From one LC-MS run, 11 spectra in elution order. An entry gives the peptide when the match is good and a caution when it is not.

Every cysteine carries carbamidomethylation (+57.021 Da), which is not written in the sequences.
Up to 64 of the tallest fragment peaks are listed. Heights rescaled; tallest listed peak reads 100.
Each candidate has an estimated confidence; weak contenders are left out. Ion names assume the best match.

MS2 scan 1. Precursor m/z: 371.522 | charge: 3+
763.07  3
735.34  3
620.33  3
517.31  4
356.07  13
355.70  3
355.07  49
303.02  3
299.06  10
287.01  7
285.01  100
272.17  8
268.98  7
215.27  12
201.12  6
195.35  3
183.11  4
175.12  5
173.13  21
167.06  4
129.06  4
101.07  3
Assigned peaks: y1 (175.12), y2 (272.17), b2 (201.12), y6-CH4SO (620.33), b2-H2O (183.11), a2 (173.13)
Peptide matches:
1) TVLDAM[Oxidation]GHPR - 90%
Mods: oxidation on M6
Intensity explained: 17%
Stretches of unproven order: T1-V2, L3-H8

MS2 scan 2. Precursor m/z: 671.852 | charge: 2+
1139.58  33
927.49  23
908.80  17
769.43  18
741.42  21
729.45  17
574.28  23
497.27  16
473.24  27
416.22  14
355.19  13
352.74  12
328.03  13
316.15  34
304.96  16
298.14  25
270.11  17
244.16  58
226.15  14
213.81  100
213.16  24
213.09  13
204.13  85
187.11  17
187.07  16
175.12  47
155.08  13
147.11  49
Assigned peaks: y1 (147.11), y2 (204.13), y4 (416.22), y5 (473.24), y6 (574.28), b7 (769.43), b9 (927.49), b11 (1139.58), y2-NH3 (187.11), int(GPD) (270.11)
Peptide matches:
1) ERELGLATGPDGK - 90%
Mods: none
Intensity explained: 39%
Stretches of unproven order: E1-A7, P10-D11

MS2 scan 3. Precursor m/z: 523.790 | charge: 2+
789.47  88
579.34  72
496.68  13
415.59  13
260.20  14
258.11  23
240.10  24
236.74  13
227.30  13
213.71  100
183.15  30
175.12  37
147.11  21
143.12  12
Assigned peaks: y1 (175.12), y5 (579.34), y7 (789.47), b2 (258.11), b2-H2O (240.10)
Peptide matches:
1) EQPLPHGLR - 90%
Mods: none
Intensity explained: 52%
Stretches of unproven order: E1-Q2, P3-L4, P5-L8

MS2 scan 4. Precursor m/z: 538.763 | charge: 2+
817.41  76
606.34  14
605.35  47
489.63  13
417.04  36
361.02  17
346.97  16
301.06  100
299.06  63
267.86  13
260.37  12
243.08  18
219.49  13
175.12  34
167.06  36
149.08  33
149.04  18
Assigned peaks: y1 (175.12), y5 (605.35), y7 (817.41), b2-NH3 (243.08)
Peptide matches:
1) MQPDAYPVR - 90%
Mods: none
Intensity explained: 31%
Stretches of unproven order: M1-Q2, P3-D4, A5-V8

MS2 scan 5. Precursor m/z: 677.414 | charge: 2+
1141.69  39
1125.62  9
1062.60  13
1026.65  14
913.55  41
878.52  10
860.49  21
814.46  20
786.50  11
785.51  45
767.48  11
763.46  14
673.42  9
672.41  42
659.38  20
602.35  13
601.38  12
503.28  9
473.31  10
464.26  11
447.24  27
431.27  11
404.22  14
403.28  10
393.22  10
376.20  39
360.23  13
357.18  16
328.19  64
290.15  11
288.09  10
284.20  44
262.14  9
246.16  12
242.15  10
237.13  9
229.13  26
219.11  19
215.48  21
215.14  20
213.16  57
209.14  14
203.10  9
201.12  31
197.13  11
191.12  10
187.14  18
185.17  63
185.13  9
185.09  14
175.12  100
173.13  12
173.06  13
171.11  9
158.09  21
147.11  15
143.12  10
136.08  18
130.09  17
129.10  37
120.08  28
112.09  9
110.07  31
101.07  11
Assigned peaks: y1 (175.12), y3 (360.23), y4 (473.31), y5 (601.38), y6 (672.41), y7 (785.51), y8 (913.55), y9 (1026.65), y10 (1141.69), b2 (213.16), b3 (328.19), y1-NH3 (158.09), a2 (185.17), int(DIQ) (357.18), imm. Q (101.07), imm. R-NH3 (112.09)
Peptide matches:
1) IVDIQLAQLGKR - 99%
Mods: none
Intensity explained: 42%
Stretches of unproven order: I1-V2, G10-K11

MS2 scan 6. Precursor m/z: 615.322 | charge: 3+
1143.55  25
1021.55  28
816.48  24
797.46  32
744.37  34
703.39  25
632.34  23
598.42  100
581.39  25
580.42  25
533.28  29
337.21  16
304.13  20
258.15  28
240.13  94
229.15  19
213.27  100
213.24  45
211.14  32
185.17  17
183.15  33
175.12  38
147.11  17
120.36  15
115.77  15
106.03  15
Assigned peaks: y1 (175.12), y4 (533.28), y5 (632.34), y6 (703.39), y7 (816.48), y13²⁺ (744.37), b3 (258.15), b3-H2O (240.13)
Peptide matches:
1) GSLVGMRPDDLAVQMVR - 90%
Mods: none
Intensity explained: 34%
Stretches of unproven order: G1-L3, G5-D10, Q14-V16

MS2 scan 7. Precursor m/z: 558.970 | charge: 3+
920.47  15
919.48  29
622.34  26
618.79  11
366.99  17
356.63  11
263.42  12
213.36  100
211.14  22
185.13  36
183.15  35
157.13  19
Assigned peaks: y6 (622.34), y9 (919.48), b2 (185.13), a2 (157.13)
Peptide matches:
1) IAVPLFDPAEPGHVGR - 60%

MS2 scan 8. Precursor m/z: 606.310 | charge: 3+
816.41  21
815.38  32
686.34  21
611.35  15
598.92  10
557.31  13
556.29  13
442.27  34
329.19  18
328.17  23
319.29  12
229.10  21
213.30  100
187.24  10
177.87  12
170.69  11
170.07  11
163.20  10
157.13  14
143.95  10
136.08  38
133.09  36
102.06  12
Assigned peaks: y3 (329.19), y4 (442.27), y6 (686.34), y7 (815.38), b6 (611.35), a2 (157.13), int(PMV) (328.17), imm. E (102.06), imm. Y (136.08)
Peptide matches:
1) IAPMVVEYVEEDIGPR - 90%
Mods: none
Intensity explained: 42%
Stretches of unproven order: I1-V6, E7-V9, E11-D12, G14-R16

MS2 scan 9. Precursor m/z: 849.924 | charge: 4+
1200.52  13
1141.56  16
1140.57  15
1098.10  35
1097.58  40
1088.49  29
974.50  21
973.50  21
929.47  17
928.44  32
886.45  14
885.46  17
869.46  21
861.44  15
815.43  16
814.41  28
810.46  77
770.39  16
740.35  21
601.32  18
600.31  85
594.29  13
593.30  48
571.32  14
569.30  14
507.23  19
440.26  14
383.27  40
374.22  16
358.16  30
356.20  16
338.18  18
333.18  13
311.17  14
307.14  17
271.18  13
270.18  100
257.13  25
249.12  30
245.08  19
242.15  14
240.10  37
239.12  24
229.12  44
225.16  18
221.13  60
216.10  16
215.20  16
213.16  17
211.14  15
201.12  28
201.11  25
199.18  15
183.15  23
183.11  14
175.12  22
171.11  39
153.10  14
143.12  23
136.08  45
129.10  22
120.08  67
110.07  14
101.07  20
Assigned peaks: y1 (175.12), y3 (374.22), y5 (600.31), y7 (810.46), y8 (973.50), y20²⁺ (1140.57), b2 (249.12), b7-H2O (740.35), a2 (221.13), imm. Q (101.07), imm. H (110.07), imm. F (120.08), imm. Y (136.08), y8 iso1 (974.50)
Peptide matches:
1) TFPMPSPFLVMATQNPIEHEGVYPLPEAQR - 60%

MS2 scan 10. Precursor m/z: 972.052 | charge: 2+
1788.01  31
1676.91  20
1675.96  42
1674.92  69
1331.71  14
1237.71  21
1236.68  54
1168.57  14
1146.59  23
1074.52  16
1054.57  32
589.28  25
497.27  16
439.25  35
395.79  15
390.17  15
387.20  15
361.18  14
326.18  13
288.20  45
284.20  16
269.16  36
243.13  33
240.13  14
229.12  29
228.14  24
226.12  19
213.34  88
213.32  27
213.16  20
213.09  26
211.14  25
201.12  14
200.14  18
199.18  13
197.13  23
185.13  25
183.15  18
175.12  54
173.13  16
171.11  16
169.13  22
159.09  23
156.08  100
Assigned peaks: y1 (156.08), y2 (269.16), y4 (497.27), b2 (185.13), b12 (1236.68), b16 (1674.92), b17 (1788.01), int(PLLD) (439.25)
Peptide matches:
1) IAERPGLTVGLEPLLDLH - 90%
Mods: none
Intensity explained: 30%
Stretches of unproven order: I1-A2, E3-E12, P13-L14, L15-D16

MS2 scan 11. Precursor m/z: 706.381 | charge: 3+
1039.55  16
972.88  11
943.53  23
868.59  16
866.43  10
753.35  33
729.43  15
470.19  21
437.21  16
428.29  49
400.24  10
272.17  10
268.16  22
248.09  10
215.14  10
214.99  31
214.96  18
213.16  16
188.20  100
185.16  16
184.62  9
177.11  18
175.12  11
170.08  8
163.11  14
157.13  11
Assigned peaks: y1 (175.12), y7 (753.35), y8 (866.43), b2 (213.16), b10 (1039.55), a2 (185.16)
Peptide matches:
1) IVLPEGADPFVLLFSESAGR - 90%
Mods: none
Intensity explained: 19%
Stretches of unproven order: I1-V2, L3-F10, V11-L12, F14-G19

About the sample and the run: The sample material stems from Mycobacterium tuberculosis. Cells grown statically in Middlebrook 7H9 with OADC, bead-beating lysis, SDS/DTT, 1D SDS-PAGE, in-gel trypsin digestion (fractionated or total load), C18 cleanup; nano-LC C18 with Q Exactive HF, data-dependent top-25 HCD. Recorded for this sample: material: cells; medium: Middlebrook 7H9 with OADC; extract: whole-cell lysate, in-gel trypsin digest. Enzymatic digestion was performed using trypsin.